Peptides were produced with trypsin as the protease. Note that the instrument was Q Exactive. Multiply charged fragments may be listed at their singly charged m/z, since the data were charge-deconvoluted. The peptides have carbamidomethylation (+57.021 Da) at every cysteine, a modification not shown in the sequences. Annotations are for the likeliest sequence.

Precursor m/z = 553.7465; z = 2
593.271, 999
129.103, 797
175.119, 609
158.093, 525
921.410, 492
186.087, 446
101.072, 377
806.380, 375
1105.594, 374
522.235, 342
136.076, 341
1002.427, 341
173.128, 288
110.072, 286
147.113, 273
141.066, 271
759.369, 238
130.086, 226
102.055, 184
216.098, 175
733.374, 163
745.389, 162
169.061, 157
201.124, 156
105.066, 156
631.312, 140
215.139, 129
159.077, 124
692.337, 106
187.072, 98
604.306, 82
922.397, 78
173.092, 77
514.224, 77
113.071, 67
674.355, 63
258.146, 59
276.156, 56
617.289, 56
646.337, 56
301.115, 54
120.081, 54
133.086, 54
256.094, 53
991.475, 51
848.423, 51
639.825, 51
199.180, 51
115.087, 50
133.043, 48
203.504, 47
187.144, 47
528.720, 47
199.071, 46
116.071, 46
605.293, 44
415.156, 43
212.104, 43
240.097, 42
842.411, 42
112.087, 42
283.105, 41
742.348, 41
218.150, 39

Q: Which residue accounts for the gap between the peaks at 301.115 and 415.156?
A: A residue mass of 114.043, that of asparagine (N), matches the observed gap of 114.041.

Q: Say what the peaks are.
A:
mz,ion
175.12,y1
522.24,y4
593.27,y5
692.34,y6
806.38,y7
921.41,y8
186.09,b2
301.12,b3
415.16,b4
514.22,b5
169.06,b2-NH3
283.11,b3-H2O
158.09,a2
258.15,int VAS
102.06,imm E
112.09,imm R-NH3

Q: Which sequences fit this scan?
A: NADNVASMER
Est. probability: 99%

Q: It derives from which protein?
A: Peroxisomal membrane protein PEX16 (Tb09.160.4700, Q38ET6), residues 16 to 25.

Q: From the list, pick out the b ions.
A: b2, b3, b4 and b5.

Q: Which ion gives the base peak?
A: The signal at m/z 593.271 corresponds to y5, namely the last 5 residues (ASMER), charge 1+.

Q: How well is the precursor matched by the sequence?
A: The error is -3.4 ppm, given a calculated m/z of 553.7484.